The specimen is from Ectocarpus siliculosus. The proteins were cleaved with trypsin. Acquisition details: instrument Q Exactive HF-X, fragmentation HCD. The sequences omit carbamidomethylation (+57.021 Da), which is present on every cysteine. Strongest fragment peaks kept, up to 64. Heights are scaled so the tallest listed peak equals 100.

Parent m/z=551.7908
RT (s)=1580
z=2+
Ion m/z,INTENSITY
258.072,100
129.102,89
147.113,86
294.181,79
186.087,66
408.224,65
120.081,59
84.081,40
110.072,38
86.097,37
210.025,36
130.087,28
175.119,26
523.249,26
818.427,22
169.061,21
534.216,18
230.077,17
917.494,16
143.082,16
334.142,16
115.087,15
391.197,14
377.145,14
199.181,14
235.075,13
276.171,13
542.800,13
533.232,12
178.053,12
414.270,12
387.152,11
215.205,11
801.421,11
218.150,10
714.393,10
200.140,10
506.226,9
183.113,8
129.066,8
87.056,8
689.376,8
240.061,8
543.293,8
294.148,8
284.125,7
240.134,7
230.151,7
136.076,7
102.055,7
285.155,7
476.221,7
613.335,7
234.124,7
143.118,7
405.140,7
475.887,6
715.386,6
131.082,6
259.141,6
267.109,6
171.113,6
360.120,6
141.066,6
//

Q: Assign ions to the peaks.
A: 147.11 y1 +K | 218.15 y2 +A | 818.43 y7 | 917.49 y8 +V | 186.09 b2 +GQ | 285.16 b3 +V | 129.10 y1-H2O | 130.09 y1-NH3 | 200.14 y2-H2O | 414.27 y4-H2O | 169.06 b2-NH3 | 387.15 internal-EQE | 84.08 K-NH3 immonium | 86.10 L/I immonium | 102.06 E immonium

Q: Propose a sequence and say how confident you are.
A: GQVEQETLAK, secure

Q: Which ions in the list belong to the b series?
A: b2 and b3.

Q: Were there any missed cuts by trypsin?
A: None.

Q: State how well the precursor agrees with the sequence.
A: Compared with the calculated m/z (551.7906), the error amounts to +0.4 ppm.